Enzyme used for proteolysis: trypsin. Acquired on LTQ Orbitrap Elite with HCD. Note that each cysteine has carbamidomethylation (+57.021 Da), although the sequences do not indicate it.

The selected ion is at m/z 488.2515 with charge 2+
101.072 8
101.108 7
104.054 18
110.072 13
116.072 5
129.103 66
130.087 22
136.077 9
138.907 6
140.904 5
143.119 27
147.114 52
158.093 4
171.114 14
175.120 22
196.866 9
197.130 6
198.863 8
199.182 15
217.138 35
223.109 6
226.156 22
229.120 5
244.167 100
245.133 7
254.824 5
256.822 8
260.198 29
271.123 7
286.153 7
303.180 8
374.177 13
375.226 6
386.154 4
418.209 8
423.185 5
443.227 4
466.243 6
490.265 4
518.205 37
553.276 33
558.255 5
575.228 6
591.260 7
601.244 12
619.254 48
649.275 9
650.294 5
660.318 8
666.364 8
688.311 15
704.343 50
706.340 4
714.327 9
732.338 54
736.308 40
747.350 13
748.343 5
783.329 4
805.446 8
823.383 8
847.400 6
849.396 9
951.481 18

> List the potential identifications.
MRDDTLPK
Match confidence: 99%

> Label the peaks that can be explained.
244.167	y2
129.103	y1-H2O
732.338	b6
147.114	y1
704.343	a6
619.254	b5
518.205	b4
226.156	y2-H2O
130.087	y1-NH3
104.054	imm(M)
601.244	b5-H2O
714.327	b6-H2O
271.123	b2-NH3
101.108	imm(K)
591.260	a5
386.154	b3-NH3
Another precursor seems to contribute: KANEDNQLSYQR (3+), giving y1 175.120, y2 303.180, b4 443.227, y3 466.243, y4 553.276, b5 558.255, y5 666.364